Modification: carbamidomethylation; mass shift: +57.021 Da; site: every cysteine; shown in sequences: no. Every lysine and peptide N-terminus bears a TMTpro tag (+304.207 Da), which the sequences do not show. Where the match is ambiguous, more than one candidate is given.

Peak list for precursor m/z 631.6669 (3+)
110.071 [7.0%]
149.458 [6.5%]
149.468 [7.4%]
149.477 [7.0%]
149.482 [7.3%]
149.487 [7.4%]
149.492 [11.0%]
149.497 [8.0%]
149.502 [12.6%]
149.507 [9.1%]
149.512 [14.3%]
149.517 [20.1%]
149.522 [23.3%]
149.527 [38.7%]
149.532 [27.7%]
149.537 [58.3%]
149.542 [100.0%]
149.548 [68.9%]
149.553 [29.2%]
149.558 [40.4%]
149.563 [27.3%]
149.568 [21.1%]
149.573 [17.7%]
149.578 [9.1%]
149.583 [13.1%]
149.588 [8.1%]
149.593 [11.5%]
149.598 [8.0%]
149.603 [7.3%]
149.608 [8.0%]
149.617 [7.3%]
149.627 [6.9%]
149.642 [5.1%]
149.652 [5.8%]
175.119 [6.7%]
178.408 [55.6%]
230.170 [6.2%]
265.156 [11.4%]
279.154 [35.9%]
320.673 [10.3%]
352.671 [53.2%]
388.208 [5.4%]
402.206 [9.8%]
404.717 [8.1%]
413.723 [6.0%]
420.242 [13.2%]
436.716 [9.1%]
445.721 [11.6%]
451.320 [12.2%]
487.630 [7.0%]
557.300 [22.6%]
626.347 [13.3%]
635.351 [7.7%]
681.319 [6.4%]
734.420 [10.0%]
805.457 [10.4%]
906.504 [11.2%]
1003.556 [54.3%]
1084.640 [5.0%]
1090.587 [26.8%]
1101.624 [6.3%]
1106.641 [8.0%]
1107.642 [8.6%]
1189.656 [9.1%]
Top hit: DHM(+15.99)VSPTAVAFLER (prob. 0.99)
Precursor error: +0.1 ppm; Bonds covered: 10 of 13; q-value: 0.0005; Source protein: Syntaxin-10 (STX10, O60499); Protein positions: 104-117
Peak annotations:
110.07  H immonium
175.12  y1
279.15  b2^2
352.67  b3^2
402.21  b4^2
420.24  b1
436.72  b5-18^2
445.72  b5^2
557.30  b2
635.35  y5
734.42  y6
805.46  y7
906.50  y8
1003.56  y9
1090.59  y10
1189.66  y11

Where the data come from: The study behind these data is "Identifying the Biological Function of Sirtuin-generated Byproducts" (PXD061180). The origin of the sample is Homo sapiens. The protease used was trypsin. Spectra from Orbitrap Fusion Lumos, fragmentation method HCD.